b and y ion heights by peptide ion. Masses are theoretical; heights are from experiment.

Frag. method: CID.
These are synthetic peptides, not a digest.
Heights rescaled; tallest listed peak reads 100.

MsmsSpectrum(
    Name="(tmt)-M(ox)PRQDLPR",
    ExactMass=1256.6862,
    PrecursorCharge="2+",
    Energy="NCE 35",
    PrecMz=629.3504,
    mz=np.array([272.172, 377.206, 385.256, 437.226, 441.251, 493.768, 500.283, 542.295, 873.445, 881.495, 986.529, 1083.582]),
    intensity=np.array([5, 2, 100, 3, 2, 2, 2, 2, 78, 3, 4, 2]),
    assignment=["y(2)", "b(1)", "y(3)", "b(5)++", "y(7)++", "b(6)++", "y(4)", "b(7)++", "b(5)", "y(7)", "b(6)", "b(7)"]
)

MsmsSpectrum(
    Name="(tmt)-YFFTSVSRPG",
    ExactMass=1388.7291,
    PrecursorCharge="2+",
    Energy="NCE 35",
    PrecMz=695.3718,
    mz=np.array([301.666, 329.193, 393.234, 416.225, 499.259, 515.294, 540.302, 602.326, 609.329, 657.856, 703.373, 788.418, 850.442, 875.450, 974.518, 997.510, 1061.551, 1217.652]),
    intensity=np.array([1, 17, 56, 15, 2, 10, 41, 23, 2, 4, 26, 23, 61, 33, 34, 100, 85, 4]),
    assignment=["y(6)++", "y(3)", "b(1)", "y(4)", "y(9)++", "y(5)", "b(2)", "y(6)", "b(8)++", "b(9)++", "y(7)", "b(4)", "y(8)", "b(5)", "b(6)", "y(9)", "b(7)", "b(8)"]
)

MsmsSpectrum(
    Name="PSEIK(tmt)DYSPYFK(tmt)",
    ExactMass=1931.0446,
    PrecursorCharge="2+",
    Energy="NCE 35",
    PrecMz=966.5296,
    mz=np.array([314.135, 376.276, 517.281, 523.344, 531.787, 574.795, 575.303, 623.829, 686.407, 705.361, 753.424, 778.895, 783.460, 784.477, 870.492, 874.487, 899.504, 918.003, 1033.556, 1062.567, 1148.583, 1149.599, 1246.652, 1409.715, 1556.783]),
    intensity=np.array([1, 21, 2, 6, 2, 14, 8, 2, 5, 4, 5, 8, 14, 8, 23, 15, 17, 100, 5, 4, 10, 8, 2, 4, 8]),
    assignment=["b(3)", "y(1)", "y(6)++", "y(2)", "b(7)++", "y(7)++", "b(8)++", "b(9)++", "y(3)", "b(10)++", "y(8)++", "b(11)++", "y(4)", "b(5)", "y(5)", "y(10)++", "b(6)", "y(11)++", "y(6)", "b(7)", "y(7)", "b(8)", "b(9)", "b(10)", "b(11)"]
)

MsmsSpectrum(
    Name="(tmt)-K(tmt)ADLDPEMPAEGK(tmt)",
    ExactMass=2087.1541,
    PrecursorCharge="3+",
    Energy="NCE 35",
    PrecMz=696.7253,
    mz=np.array([365.718, 376.276, 387.250, 431.239, 433.297, 443.792, 501.305, 544.286, 549.832, 562.340, 601.800, 614.353, 633.377, 679.873, 728.400, 730.430, 763.918, 773.492, 828.439, 861.470, 1001.603, 1087.566, 1227.698, 1315.677, 1358.739]),
    intensity=np.array([5, 2, 13, 2, 7, 2, 100, 4, 1, 5, 3, 17, 5, 28, 2, 27, 3, 1, 5, 5, 7, 38, 2, 2, 3]),
    assignment=["y(5)++", "y(1)", "b(3)++", "y(6)++", "y(2)", "b(4)++", "b(5)++", "y(8)++", "b(6)++", "y(3)", "y(9)++", "b(7)++", "y(4)", "b(8)++", "b(9)++", "y(5)", "b(10)++", "b(3)", "b(11)++", "y(6)", "b(5)", "y(8)", "b(7)", "y(10)", "b(8)"]
)

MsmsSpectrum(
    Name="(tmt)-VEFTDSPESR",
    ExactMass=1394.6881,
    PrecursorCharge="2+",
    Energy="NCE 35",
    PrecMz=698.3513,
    mz=np.array([262.151, 329.239, 458.281, 488.246, 575.278, 605.350, 706.397, 791.353, 821.424, 908.456, 938.421, 1067.464, 1134.552, 1221.584]),
    intensity=np.array([15, 5, 10, 3, 96, 4, 2, 2, 100, 9, 8, 8, 18, 2]),
    assignment=["y(2)", "b(1)", "b(2)", "y(4)", "y(5)", "b(3)", "b(4)", "y(7)", "b(5)", "b(6)", "y(8)", "y(9)", "b(8)", "b(9)"]
)

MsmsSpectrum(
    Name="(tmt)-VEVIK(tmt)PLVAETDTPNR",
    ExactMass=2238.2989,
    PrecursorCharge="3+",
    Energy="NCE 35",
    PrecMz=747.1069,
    mz=np.array([301.648, 352.172, 386.215, 416.693, 458.281, 487.262, 501.746, 514.349, 557.350, 558.288, 562.876, 602.289, 606.815, 619.418, 668.952, 703.337, 704.471, 768.992, 819.516, 832.380, 841.986, 877.029, 891.520, 903.417, 927.553, 956.041, 976.079, 1002.485, 1027.692, 1033.101, 1115.569, 1212.622, 1237.828, 1336.897, 1407.934]),
    intensity=np.array([2, 1, 7, 1, 83, 62, 3, 100, 1, 2, 16, 9, 16, 47, 36, 23, 25, 17, 7, 21, 3, 48, 2, 41, 8, 1, 3, 26, 50, 6, 6, 62, 3, 7, 1]),
    assignment=["y(5)++", "y(6)++", "y(3)", "y(7)++", "b(2)", "y(4)", "y(9)++", "b(5)++", "b(3)", "y(10)++", "b(6)++", "y(5)", "y(11)++", "b(7)++", "b(8)++", "y(6)", "b(9)++", "b(10)++", "b(11)++", "y(7)", "y(13)++", "b(12)++", "y(14)++", "y(8)", "b(13)++", "y(15)++", "b(14)++", "y(9)", "b(5)", "b(15)++", "y(10)", "y(11)", "b(7)", "b(8)", "b(9)"]
)

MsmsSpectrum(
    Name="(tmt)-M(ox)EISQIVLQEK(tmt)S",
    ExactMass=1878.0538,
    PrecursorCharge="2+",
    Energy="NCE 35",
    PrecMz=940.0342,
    mz=np.array([377.206, 463.308, 506.248, 592.350, 619.332, 687.414, 706.364, 720.409, 751.935, 833.493, 834.423, 887.513, 932.561, 947.507, 1045.646, 1046.575, 1159.659, 1173.704, 1260.736, 1287.718, 1373.820, 1416.761, 1502.863]),
    intensity=np.array([9, 60, 19, 42, 23, 4, 12, 68, 7, 95, 88, 100, 30, 19, 42, 63, 26, 23, 72, 18, 33, 19, 23]),
    assignment=["b(1)", "y(2)", "b(2)", "y(3)", "b(3)", "y(10)++", "b(4)", "y(4)", "y(11)++", "y(5)", "b(5)", "b(11)++", "y(6)", "b(6)", "y(7)", "b(7)", "b(8)", "y(8)", "y(9)", "b(9)", "y(10)", "b(10)", "y(11)"]
)

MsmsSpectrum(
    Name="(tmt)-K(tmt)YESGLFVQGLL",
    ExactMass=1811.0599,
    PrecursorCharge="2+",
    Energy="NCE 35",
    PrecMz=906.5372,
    mz=np.array([430.266, 568.839, 587.428, 642.374, 691.908, 750.491, 755.937, 784.448, 840.990, 846.508, 879.534, 966.566, 1023.588, 1136.672, 1283.740, 1382.808, 1510.867, 1567.888]),
    intensity=np.array([2, 22, 3, 59, 38, 2, 55, 100, 89, 1, 9, 3, 3, 12, 14, 19, 1, 1]),
    assignment=["y(4)", "b(6)++", "b(1)", "b(7)++", "b(8)++", "b(2)", "b(9)++", "b(10)++", "b(11)++", "y(8)", "b(3)", "b(4)", "b(5)", "b(6)", "b(7)", "b(8)", "b(9)", "b(10)"]
)

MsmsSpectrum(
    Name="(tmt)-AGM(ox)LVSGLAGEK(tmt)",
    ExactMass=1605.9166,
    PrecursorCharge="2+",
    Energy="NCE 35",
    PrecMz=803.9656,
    mz=np.array([376.276, 562.340, 633.377, 653.866, 717.417, 890.514, 1231.655]),
    intensity=np.array([100, 100, 50, 50, 50, 100, 50]),
    assignment=["y(1)", "y(3)", "y(4)", "y(11)++", "b(5)", "y(7)", "b(11)"]
)

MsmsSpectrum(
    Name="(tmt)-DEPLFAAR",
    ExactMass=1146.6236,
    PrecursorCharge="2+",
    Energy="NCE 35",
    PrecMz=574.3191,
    mz=np.array([175.119, 246.156, 317.193, 345.197, 464.262, 474.240, 674.398, 684.377, 803.441, 831.445, 902.482, 973.519]),
    intensity=np.array([14, 2, 4, 53, 5, 72, 100, 48, 65, 42, 43, 43]),
    assignment=["y(1)", "y(2)", "y(3)", "b(1)", "y(4)", "b(2)", "y(6)", "b(4)", "y(7)", "b(5)", "b(6)", "b(7)"]
)